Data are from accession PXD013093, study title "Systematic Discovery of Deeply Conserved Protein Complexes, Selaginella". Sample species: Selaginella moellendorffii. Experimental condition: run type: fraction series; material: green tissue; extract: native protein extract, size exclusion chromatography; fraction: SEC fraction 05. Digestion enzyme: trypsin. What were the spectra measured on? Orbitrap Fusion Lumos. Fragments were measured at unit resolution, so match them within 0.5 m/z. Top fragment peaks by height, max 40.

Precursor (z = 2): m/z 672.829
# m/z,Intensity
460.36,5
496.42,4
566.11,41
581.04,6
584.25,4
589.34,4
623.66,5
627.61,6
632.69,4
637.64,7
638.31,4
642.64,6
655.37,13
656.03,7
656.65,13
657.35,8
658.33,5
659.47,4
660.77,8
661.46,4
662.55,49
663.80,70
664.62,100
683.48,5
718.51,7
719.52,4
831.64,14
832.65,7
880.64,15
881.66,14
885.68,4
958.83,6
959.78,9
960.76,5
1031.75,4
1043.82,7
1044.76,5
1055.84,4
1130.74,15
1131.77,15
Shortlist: {"VDSYW[+31.9898]PSLFAK": "very likely, 90%"}
Modified residues: dioxidation on W5
Molecular formula: C64H89N13O19
Calculated monoisotopic mass: 1343.6398 Da
Intensity explained: 43%
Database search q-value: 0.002
Order not shown by the fragments: V1-D2, P6-K11
Peak assignments: 460.36: y4-18, 566.11: y9^2, 655.37: a5, 662.55: y6, 663.80: precursor-18^2, 683.48: b5, 880.64: y7, 1043.82: y8, 1044.76: y8+i, 1130.74: y9